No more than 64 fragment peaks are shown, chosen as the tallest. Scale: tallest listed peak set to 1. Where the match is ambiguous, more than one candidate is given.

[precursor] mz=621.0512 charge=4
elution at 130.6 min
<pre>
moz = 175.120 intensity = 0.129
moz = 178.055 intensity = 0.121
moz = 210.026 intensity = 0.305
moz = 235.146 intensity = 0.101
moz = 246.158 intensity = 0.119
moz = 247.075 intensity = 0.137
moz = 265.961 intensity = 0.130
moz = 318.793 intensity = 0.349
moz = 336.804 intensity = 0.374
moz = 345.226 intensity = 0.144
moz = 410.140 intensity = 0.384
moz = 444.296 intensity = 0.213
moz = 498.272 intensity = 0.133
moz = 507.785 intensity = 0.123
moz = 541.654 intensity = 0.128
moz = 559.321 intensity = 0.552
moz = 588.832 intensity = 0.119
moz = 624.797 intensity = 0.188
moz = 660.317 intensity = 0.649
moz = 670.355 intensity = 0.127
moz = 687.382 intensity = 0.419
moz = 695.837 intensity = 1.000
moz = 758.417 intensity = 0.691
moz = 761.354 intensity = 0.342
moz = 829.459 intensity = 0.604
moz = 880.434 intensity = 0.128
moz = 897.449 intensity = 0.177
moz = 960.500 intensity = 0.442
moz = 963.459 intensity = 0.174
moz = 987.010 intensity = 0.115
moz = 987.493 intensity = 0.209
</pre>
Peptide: VKADRDESSPYAAMMAAQDVVAR [very strong]
PTMs: none; Elemental formula: C103H169N31O36S2; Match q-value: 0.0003; Observed mass: 2480.176 Da; Residues the ladder does not order: V1-Y11
Assigned peaks:
* 695.837 = b(13)++
* 758.417 = y(7)+
* 660.317 = b(12)++
* 829.459 = y(8)+
* 559.321 = y(5)+
* 960.500 = y(9)+
* 687.382 = y(6)+
* 761.354 = b(14)++
* 444.296 = y(4)+
* 624.797 = b(11)++
* 345.226 = y(3)+
* 175.120 = y(1)+
* 670.355 = y(6)-NH3+
* 246.158 = y(2)+

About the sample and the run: Species listed for the study: Leishmania tarentolae and Trypanosoma cruzi strain CL Brener. The proteins underwent trypsin digestion. Instrument for these spectra: Q Exactive.